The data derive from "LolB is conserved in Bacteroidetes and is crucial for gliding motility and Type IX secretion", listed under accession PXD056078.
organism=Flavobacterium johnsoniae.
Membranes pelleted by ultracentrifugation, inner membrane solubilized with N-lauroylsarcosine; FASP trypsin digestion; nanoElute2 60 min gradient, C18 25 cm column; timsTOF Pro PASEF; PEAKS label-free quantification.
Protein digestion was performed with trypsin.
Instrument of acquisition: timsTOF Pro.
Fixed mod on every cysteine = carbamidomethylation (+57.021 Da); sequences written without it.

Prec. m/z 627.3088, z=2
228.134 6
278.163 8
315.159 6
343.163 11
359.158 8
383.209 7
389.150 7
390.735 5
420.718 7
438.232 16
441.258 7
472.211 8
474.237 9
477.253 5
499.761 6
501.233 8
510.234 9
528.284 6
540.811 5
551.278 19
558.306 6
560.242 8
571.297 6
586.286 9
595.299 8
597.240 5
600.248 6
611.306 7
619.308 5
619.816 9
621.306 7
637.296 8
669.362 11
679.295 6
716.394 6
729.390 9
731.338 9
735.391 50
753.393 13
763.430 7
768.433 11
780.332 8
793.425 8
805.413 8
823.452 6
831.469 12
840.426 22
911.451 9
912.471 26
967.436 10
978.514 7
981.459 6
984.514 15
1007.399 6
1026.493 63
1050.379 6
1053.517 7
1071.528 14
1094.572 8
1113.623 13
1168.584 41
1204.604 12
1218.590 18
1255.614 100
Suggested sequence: NIDASW(+15.99)LSFGK
Confidence: possible, 55%
Alternatives: none of these (possible, 45%)
Neutral mass: 1252.603 Da
Fragment assignments:
228.134 6 b2
278.163 8 none
315.159 6 none
343.163 11 b3
359.158 8 none
383.209 7 none
389.150 7 none
390.735 5 none
420.718 7 y7 2+
438.232 16 y4
441.258 7 none
472.211 8 none
474.237 9 int(ASW(+15.99)L)
477.253 5 none
499.761 6 none
501.233 8 b5
510.234 9 none
528.284 6 none
540.811 5 none
551.278 19 none
558.306 6 none
560.242 8 none
571.297 6 none
586.286 9 none
595.299 8 none
597.240 5 none
600.248 6 none
611.306 7 none
619.308 5 none
619.816 9 none
621.306 7 none
637.296 8 none
669.362 11 none
679.295 6 none
716.394 6 none
729.390 9 none
731.338 9 none
735.391 50 y6-H2O
753.393 13 y6
763.430 7 none
768.433 11 none
780.332 8 none
793.425 8 none
805.413 8 none
823.452 6 none
831.469 12 none
840.426 22 y7
911.451 9 y8
912.471 26 none
967.436 10 none
978.514 7 none
981.459 6 none
984.514 15 none
1007.399 6 none
1026.493 63 y9
1050.379 6 none
1053.517 7 none
1071.528 14 none
1094.572 8 none
1113.623 13 none
1168.584 41 none
1204.604 12 none
1218.590 18 none
1255.614 100 none